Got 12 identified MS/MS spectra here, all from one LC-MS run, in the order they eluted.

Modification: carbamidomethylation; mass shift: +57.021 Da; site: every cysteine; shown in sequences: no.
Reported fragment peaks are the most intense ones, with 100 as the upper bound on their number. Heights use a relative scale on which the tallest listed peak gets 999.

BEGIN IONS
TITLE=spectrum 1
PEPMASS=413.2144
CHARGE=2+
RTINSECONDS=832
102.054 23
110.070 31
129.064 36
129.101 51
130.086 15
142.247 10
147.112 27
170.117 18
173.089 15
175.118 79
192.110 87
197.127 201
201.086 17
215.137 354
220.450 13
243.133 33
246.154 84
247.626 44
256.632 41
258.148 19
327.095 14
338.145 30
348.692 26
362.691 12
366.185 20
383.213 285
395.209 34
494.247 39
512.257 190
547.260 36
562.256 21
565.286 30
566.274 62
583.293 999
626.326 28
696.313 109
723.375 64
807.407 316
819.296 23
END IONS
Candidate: EIAEHAR
Assignment confidence: 0.99
Not ruled out: -
Precursor mass error: +0.2 ppm; Observed mass: 824.414 Da; Order not fixed by the main ion series: none
Ions assigned: 102.054 a1; 110.070 immonium H; 175.118 y1; 201.086 int. AE; 215.137 a2; 243.133 b2; 246.154 y2; 247.626 y4-H2O²⁺; 256.632 y4²⁺; 338.145 int. AEH; 348.692 y6²⁺; 366.185 y3-NH3; 383.213 y3; 494.247 y4-H2O; 512.257 y4; 562.256 b5-H2O; 565.286 y5-H2O; 583.293 y5

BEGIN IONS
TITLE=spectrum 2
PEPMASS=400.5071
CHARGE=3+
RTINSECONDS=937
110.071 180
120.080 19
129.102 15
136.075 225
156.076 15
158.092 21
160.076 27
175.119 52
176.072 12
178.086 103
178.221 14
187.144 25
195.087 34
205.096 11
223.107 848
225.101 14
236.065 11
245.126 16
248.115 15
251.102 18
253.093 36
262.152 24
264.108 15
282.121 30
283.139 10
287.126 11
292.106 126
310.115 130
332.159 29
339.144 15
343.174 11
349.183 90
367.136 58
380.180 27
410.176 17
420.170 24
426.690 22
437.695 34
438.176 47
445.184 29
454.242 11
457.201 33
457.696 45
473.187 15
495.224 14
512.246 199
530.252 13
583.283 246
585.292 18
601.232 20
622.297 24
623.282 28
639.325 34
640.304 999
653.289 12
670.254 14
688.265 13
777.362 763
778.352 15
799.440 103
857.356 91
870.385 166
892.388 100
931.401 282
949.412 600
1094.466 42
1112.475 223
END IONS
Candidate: SYGDHGAYSSR
Assignment confidence: 0.99
Not ruled out: -
Precursor mass error: -0.7 ppm; Protein's organism: Drosophila melanogaster; Observed mass: 1198.499 Da; Order not fixed by the main ion series: none
Ions assigned: 110.071 immonium H; 136.075 immonium Y; 158.092 y1-NH3; 175.119 y1; 195.087 int. HG; 223.107 a2; 245.126 y2-NH3; 248.115 y4-NH3²⁺; 251.102 b2; 253.093 int. DH; 262.152 y2; 283.139 y5-H2O²⁺; 310.115 int. GDH; 332.159 y3-NH3; 349.183 y3; 367.136 int. GDHG; 380.180 y7-H2O²⁺; 437.695 y8-H2O²⁺; 495.224 y4-NH3; 512.246 y4; 583.283 y5; 622.297 y6-H2O; 623.282 y6-NH3; 640.304 y6; 670.254 b7-H2O; 688.265 b7; 777.362 y7; 892.388 y8; 931.401 y9-H2O; 949.412 y9; 1094.466 y10-H2O; 1112.475 y10

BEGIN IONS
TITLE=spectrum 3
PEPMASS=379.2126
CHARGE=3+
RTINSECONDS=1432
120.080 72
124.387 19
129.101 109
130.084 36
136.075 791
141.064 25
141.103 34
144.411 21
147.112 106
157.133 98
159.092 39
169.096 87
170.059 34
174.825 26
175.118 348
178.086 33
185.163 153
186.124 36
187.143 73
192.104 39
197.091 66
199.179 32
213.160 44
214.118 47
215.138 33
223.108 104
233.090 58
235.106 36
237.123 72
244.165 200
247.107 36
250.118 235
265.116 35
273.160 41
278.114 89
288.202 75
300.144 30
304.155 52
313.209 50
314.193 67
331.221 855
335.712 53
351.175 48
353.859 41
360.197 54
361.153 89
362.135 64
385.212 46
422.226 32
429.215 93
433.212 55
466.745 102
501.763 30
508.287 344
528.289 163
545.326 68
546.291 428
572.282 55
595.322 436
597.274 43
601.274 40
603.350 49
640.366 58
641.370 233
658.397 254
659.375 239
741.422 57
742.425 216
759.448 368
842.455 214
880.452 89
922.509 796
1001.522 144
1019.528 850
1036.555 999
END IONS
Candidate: VNYTLVDRR
Assignment confidence: 0.99
Not ruled out: -
Precursor mass error: +1.2 ppm; Protein's organism: Drosophila melanogaster; Observed mass: 1134.616 Da; Order not fixed by the main ion series: V6-D7
Ions assigned: 136.075 immonium Y; 175.118 y1; 185.163 int. LV-CO; 186.124 a2; 187.143 int. TL-CO; 197.091 b2-NH3; 213.160 int. LV; 214.118 b2; 215.138 int. TL; 237.123 int. YT-CO; 247.107 int. YT-H2O; 250.118 int. NY-CO; 265.116 int. YT; 273.160 y4²⁺; 278.114 int. NY; 313.209 y2-H2O; 314.193 y2-NH3; 331.221 y2; 429.215 y3-NH3; 528.289 y4-NH3; 641.370 y5-NH3; 658.397 y5; 742.425 y6-NH3; 759.448 y6; 922.509 y7; 1019.528 y8-NH3; 1036.555 y8

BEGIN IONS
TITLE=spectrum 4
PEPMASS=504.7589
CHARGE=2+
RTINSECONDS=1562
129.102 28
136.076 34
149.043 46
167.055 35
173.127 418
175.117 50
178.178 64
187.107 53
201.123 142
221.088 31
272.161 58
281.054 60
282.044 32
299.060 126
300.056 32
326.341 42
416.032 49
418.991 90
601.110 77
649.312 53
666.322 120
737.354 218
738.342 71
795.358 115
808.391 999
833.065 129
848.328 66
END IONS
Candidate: SIAANTFER
Assignment confidence: 0.95
Not ruled out: -
Precursor mass error: -0.4 ppm; Protein's organism: Drosophila melanogaster; Observed mass: 1007.503 Da; Order not fixed by the main ion series: S1-I2, N5-E8
Ions assigned: 173.127 a2; 175.117 y1; 201.123 b2; 272.161 b3; 666.322 y5; 737.354 y6; 808.391 y7

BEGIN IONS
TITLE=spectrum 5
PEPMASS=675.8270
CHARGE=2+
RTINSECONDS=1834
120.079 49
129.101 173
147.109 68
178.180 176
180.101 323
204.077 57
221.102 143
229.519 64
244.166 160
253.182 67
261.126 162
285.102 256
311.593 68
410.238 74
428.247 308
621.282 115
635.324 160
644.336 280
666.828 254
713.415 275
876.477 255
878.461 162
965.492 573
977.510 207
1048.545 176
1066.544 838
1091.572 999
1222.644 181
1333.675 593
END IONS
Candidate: M[Oxidation]HTSSLFLENR
Assignment confidence: 0.90
Not ruled out: -
Precursor mass error: -0.3 ppm; Protein's organism: Drosophila melanogaster; Observed mass: 1349.639 Da; Order not fixed by the main ion series: M1-H2, S5-R11
Ions assigned: 120.079 immonium F; 221.102 b2-CH4SO; 285.102 b2; 666.828 precursor-H2O²⁺; 878.461 y7; 965.492 y8; 1048.545 y9-H2O; 1066.544 y9
Likely also present: IM[Oxidation]NTYSVVPSPK, 2+, precursor 676.35. Ions: 244.166 y2; 261.126 b2; 428.247 y4; 713.415 y7; 876.477 y8; 1091.572 y10

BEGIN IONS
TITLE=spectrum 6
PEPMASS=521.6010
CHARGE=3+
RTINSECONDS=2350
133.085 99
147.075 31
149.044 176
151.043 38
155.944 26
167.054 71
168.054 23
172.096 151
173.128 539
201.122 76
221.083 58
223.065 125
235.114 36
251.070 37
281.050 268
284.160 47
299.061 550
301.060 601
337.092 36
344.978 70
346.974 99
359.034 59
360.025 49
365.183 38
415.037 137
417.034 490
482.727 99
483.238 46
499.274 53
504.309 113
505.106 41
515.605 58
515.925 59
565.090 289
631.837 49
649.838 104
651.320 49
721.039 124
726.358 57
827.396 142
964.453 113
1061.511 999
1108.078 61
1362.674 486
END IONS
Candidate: SLTSLPHTDFVM[Oxidation]AK
Assignment confidence: 0.90
Not ruled out: -
Precursor mass error: +0.1 ppm; Protein's organism: Drosophila melanogaster; Observed mass: 1561.781 Da; Order not fixed by the main ion series: S1-L2, T3-L5, D9-V11, M12-K14
Ions assigned: 173.128 a2; 201.122 b2; 284.160 b3-H2O; 365.183 y3; 482.727 y8²⁺; 515.605 precursor-H2O³⁺; 515.925 precursor-NH3³⁺; 726.358 y6; 827.396 y7; 964.453 y8; 1061.511 y9; 1362.674 y12

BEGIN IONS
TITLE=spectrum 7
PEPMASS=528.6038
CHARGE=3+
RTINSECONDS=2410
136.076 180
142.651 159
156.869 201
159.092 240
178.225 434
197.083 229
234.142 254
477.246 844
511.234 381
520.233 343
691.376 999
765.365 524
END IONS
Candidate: WLHEQAQTLGWSK
Assignment confidence: 0.90
Not ruled out: -
Precursor mass error: +0.2 ppm; Protein's organism: Drosophila melanogaster; Observed mass: 1582.790 Da; Order not fixed by the main ion series: W1-A6, T8-L9, G10-W11, S12-K13
Ions assigned: 159.092 immonium W; 234.142 y2; 477.246 y4; 691.376 y6; 765.365 b6

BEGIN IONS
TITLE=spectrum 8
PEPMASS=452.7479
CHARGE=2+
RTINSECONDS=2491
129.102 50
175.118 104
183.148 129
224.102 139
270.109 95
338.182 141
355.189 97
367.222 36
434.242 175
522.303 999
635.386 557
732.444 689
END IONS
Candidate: DGPLALYR
Assignment confidence: 0.99
Not ruled out: -
Precursor mass error: -0.2 ppm; Protein's organism: Drosophila melanogaster; Observed mass: 903.481 Da; Order not fixed by the main ion series: D1-G2, A5-L6
Ions assigned: 175.118 y1; 270.109 b3; 338.182 y2; 434.242 y3-NH3; 522.303 y4; 635.386 y5; 732.444 y6

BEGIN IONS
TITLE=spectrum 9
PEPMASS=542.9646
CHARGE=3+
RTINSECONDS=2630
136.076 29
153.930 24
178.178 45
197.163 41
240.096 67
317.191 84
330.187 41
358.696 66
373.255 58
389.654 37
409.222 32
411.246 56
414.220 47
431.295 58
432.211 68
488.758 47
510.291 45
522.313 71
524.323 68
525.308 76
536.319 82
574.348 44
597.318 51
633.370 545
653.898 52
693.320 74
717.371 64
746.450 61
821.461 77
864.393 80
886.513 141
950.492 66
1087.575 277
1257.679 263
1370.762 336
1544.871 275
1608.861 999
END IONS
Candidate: QQLGIHGM[Oxidation]LPYVVR
Assignment confidence: 0.99
Not ruled out: -
Precursor mass error: +0.5 ppm; Observed mass: 1625.872 Da; Order not fixed by the main ion series: G4-I5, H6-M8, V12-R14
Ions assigned: 136.076 immonium Y; 240.096 b2-NH3; 317.191 y5²⁺; 330.187 b6-H2O²⁺; 358.696 b7-H2O²⁺; 373.255 y3; 409.222 b4-H2O; 432.211 b8-H2O²⁺; 488.758 b9-H2O²⁺; 536.319 y4; 633.370 y5; 717.371 b7-NH3; 746.450 y6; 864.393 b8-NH3; 886.513 y8-CH4SO; 1087.575 y9; 1257.679 y11; 1370.762 y12

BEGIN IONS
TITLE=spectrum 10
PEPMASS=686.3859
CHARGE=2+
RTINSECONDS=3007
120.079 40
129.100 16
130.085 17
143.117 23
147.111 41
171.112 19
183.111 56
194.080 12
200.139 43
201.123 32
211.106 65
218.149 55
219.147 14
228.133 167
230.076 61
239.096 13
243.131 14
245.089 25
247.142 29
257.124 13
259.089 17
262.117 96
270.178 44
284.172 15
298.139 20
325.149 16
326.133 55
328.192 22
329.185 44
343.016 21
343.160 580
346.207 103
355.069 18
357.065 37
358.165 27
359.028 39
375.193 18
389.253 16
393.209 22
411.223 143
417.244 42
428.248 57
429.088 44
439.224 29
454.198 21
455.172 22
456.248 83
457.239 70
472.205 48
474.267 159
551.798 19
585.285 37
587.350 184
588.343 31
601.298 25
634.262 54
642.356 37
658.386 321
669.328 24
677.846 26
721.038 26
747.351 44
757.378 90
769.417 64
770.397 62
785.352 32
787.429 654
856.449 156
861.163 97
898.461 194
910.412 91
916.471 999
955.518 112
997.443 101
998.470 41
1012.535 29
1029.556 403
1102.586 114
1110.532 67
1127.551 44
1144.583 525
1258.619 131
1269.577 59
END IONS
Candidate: GIVFVVDSVTAHK
Assignment confidence: 0.90
Not ruled out: -
Precursor mass error: +1.1 ppm; Observed mass: 1370.757 Da; Order not fixed by the main ion series: G1-I2, S8-V9, T10-A11
Ions assigned: 120.079 immonium F; 129.100 y1-H2O; 130.085 y1-NH3; 143.117 a2; 147.111 y1; 171.112 b2; 270.178 b3; 284.172 y2; 389.253 a4; 417.244 b4; 439.224 y4-NH3; 456.248 y4; 551.798 y10²⁺; 642.356 y6; 757.378 y7; 856.449 y8; 955.518 y9; 1102.586 y10
Likely also present: LNDLEEALQQAK, 2+, precursor 686.36. Ions: 218.149 y2; 228.133 b2; 343.160 b3; 346.207 y3; 474.267 y4; 585.285 b5; 587.350 y5; 658.386 y6; 787.429 y7; 916.471 y8; 1029.556 y9; 1144.583 y10; 1258.619 y11

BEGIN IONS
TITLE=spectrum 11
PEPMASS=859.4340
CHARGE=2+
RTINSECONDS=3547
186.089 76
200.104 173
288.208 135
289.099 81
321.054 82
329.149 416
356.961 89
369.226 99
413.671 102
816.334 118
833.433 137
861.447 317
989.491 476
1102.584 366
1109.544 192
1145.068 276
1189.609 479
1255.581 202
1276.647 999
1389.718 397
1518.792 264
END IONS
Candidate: AQEISSLQSEIEDLR
Assignment confidence: 0.99
Not ruled out: -
Precursor mass error: +0.3 ppm; Observed mass: 1716.853 Da; Order not fixed by the main ion series: A1-Q2, S9-D13, L14-R15
Ions assigned: 200.104 b2; 288.208 y2; 329.149 b3; 861.447 y7; 989.491 y8; 1102.584 y9; 1189.609 y10; 1276.647 y11; 1389.718 y12; 1518.792 y13

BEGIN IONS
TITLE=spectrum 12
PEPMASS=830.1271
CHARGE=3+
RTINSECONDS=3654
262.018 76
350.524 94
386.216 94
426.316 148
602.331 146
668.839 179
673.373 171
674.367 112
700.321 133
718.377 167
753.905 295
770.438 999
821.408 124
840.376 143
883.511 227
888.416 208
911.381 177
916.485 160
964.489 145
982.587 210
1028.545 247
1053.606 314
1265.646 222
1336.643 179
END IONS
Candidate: KALIPNPSAEEDAVAVIPLADNLK
Assignment confidence: 0.90
Not ruled out: -
Precursor mass error: +0.4 ppm; Protein's organism: Drosophila melanogaster; Observed mass: 2487.359 Da; Order not fixed by the main ion series: K1-I4, P5-D12, P18-K24
Ions assigned: 426.316 b4; 668.839 b13²⁺; 718.377 b14²⁺; 753.905 b15²⁺; 770.438 y7; 883.511 y8; 982.587 y9; 1265.646 b12

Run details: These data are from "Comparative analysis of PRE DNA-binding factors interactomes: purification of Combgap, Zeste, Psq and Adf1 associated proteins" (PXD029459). The sample analysed here came from Drosophila melanogaster. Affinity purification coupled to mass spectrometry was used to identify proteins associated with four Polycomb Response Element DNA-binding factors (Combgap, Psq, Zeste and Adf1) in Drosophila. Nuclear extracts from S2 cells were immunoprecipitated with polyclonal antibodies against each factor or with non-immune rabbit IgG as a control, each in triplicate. Experimental condition: strain: S2 cells; material: nuclear extract; extract: immunoprecipitation eluate. Digest: trypsin. Recorded on Orbitrap Fusion Lumos.